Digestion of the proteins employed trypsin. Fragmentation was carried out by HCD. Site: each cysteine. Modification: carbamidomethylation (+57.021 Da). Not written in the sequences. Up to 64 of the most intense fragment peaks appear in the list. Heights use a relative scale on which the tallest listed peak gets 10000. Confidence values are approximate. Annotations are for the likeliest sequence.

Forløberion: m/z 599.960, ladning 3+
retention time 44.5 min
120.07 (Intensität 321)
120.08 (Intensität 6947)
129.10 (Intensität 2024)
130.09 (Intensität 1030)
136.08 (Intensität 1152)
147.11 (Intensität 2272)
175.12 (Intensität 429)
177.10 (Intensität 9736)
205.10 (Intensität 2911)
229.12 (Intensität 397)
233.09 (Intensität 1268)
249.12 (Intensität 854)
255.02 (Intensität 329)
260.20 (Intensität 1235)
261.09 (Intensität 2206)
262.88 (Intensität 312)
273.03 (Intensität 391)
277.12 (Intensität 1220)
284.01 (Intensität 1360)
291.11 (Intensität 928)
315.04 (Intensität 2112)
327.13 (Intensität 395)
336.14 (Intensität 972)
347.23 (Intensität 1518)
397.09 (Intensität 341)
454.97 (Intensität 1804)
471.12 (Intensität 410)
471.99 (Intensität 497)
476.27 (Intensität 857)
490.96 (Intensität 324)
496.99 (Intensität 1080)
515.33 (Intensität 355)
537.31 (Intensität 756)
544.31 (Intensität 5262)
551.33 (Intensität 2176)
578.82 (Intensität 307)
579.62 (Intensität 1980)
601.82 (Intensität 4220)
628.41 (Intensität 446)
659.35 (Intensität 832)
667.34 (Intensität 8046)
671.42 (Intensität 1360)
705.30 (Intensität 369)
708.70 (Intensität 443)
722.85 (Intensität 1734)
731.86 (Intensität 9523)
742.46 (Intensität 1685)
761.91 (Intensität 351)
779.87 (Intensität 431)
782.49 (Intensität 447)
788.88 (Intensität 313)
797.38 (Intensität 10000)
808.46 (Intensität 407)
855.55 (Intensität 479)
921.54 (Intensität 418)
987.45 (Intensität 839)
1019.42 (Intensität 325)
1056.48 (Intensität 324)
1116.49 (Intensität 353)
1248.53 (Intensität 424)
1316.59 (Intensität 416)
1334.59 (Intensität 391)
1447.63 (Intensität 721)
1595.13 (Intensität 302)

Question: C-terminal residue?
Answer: K, that is, lysine.

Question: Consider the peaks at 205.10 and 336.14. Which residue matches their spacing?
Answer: The gap comes to 131.04. The residue that fits is methionine (M), residue mass 131.04.

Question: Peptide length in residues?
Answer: It has 16 residues.

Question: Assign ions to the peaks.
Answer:
mz,ion
120.08,imm(F)
129.10,y1-H2O
130.09,y1-NH3
147.11,y1
177.10,a2
205.10,b2
229.12,internal VE
233.09,internal ME-CO
260.20,y2
261.09,internal ME
336.14,b3
347.23,y3
476.27,y4
544.31,y10 2+
601.82,y11 2+
667.34,y12 2+
722.85,y13-H2O 2+
731.86,y13 2+
797.38,y14 2+

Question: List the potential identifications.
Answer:
- GFMEMN[+0.9840]GRGELVESLK (confidence 90%)

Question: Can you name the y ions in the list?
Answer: y1, y2, y3, y4, y10, y11, y12, y13 and y14.

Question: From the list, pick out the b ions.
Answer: b2 and b3.

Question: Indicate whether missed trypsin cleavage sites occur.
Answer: missed=1; after R8.

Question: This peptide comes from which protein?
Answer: Lipid droplet-regulating VLDL assembly factor AUP1 (AUP1, Q9Y679), residues 128 to 143.